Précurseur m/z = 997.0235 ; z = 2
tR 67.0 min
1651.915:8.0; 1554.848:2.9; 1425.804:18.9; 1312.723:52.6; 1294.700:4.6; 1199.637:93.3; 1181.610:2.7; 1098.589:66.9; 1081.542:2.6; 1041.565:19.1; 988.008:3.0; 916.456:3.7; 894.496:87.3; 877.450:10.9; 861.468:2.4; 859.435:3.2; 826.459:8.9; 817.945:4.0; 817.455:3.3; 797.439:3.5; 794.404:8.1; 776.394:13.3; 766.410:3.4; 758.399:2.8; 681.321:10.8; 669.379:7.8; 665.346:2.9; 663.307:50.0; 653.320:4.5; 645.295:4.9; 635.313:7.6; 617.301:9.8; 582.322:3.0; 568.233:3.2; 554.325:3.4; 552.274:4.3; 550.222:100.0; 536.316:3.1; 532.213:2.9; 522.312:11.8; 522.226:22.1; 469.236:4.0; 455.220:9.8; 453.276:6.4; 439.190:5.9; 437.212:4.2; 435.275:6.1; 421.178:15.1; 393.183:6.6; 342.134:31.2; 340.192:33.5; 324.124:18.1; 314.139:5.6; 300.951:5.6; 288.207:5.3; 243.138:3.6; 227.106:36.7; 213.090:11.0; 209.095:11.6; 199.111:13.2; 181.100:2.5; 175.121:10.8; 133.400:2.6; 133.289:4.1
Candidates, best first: {"EPDPELLTGFPQFSFLR": "99%"}
Molecular formula: C94H137N21O27
Precursor mass error: +16.6 ppm
Cleavages seen: 15 of 16
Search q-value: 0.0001
Protein: Cof-type HAD-IIB family hydrolase (BTBSAS_40132, A0A1D2KMY5)
Location: 153-169
Measured neutral mass: 1992.032 Da
Residues the ladder does not order: E1-P2
Ion assignments:
1651.915:8.0 (y14+); 1554.848:2.9 (y13+); 1425.804:18.9 (y12+); 1312.723:52.6 (y11+); 1294.700:4.6 (none); 1199.637:93.3 (y10+); 1181.610:2.7 (none); 1098.589:66.9 (y9+); 1081.542:2.6 (b10-H2O+); 1041.565:19.1 (y8+); 988.008:3.0 (precursor-H2O++); 916.456:3.7 (none); 894.496:87.3 (y7+); 877.450:10.9 (b8-H2O+); 861.468:2.4 (none); 859.435:3.2 (none); 826.459:8.9 (y14++); 817.945:4.0 (y14-NH3++); 817.455:3.3 (y14-H2O++); 797.439:3.5 (y6+); 794.404:8.1 (b7+); 776.394:13.3 (b7-H2O+); 766.410:3.4 (a7+); 758.399:2.8 (none); 681.321:10.8 (b6+); 669.379:7.8 (y5+); 665.346:2.9 (none); 663.307:50.0 (b6-H2O+); 653.320:4.5 (a6+); 645.295:4.9 (none); 635.313:7.6 (none); 617.301:9.8 (none); 582.322:3.0 (none); 568.233:3.2 (b5+); 554.325:3.4 (int. PELLT); 552.274:4.3 (int. PDPEL); 550.222:100.0 (b5-H2O+); 536.316:3.1 (none); 532.213:2.9 (none); 522.312:11.8 (y4+); 522.226:22.1 (none); 469.236:4.0 (none); 455.220:9.8 (int. DPEL); 453.276:6.4 (int. PELL); 439.190:5.9 (b4+); 437.212:4.2 (none); 435.275:6.1 (y3+); 421.178:15.1 (b4-H2O+); 393.183:6.6 (none); 342.134:31.2 (b3+); 340.192:33.5 (int. PEL); 324.124:18.1 (b3-H2O+); 314.139:5.6 (a3+); 300.951:5.6 (none); 288.207:5.3 (y2+); 243.138:3.6 (int. EL); 227.106:36.7 (b2+); 213.090:11.0 (int. PD); 209.095:11.6 (b2-H2O+); 199.111:13.2 (a2+); 181.100:2.5 (none); 175.121:10.8 (y1+); 133.400:2.6 (none); 133.289:4.1 (none)

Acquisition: Conditions of this sample: material: bacterial cells; medium: meat simulation medium; time: exponential growth phase. Digestion protease: trypsin. Mass spectrometer Q Exactive HF-X, fragmentation HCD.